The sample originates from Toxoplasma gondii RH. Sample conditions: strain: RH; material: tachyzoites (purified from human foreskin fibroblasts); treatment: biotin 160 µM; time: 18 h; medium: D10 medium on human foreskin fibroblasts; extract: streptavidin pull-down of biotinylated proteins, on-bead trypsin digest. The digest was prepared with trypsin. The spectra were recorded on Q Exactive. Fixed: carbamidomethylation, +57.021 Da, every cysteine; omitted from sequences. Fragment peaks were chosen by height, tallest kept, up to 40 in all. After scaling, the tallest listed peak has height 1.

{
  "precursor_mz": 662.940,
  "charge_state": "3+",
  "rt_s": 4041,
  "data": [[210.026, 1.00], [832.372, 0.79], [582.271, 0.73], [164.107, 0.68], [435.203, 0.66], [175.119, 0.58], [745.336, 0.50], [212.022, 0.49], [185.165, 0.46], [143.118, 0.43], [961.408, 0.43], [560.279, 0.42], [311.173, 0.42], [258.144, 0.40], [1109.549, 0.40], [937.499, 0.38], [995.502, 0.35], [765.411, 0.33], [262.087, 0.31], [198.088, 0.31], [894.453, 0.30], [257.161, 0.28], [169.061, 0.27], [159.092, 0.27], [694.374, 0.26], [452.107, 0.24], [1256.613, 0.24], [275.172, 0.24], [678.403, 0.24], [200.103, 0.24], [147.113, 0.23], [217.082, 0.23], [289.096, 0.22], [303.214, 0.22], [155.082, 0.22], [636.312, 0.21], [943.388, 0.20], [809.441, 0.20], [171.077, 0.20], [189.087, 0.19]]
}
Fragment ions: 147.113: y1 +K, 275.172: y2 +Q, 435.203: y3 +C, 582.271: y4 +F, 745.336: y5 +Y, 832.372: y6 +S, 961.408: y7 +E, 257.161: y2-H2O, 258.144: y2-NH3, 169.061: b2-H2O
Proposed peptide: EGGLNM(+15.99)NFM(+15.99)ESYFCQK
Assignment confidence: strong, 90%
Intensity explained: 31%
Bonds covered: 7 of 15
Measured neutral mass: 1985.798 Da